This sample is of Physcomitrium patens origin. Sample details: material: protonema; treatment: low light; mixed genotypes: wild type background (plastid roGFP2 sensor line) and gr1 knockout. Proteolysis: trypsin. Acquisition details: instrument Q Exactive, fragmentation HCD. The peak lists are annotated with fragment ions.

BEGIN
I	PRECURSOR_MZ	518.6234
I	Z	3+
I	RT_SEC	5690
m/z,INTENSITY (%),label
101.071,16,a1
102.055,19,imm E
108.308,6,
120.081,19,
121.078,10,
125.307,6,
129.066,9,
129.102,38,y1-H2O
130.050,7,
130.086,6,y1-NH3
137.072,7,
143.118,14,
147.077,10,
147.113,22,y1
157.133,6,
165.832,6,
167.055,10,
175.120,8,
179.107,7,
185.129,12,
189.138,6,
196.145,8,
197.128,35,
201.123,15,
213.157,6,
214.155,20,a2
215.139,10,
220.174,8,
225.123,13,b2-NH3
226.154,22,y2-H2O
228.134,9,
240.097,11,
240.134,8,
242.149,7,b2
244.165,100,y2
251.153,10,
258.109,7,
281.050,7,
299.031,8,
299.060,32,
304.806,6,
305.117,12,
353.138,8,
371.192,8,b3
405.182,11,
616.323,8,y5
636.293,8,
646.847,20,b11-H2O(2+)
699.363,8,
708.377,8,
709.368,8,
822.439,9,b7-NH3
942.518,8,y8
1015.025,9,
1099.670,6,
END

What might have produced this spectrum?
* QLEQLNIVEKDPK (very strong)

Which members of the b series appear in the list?
b2 and b3.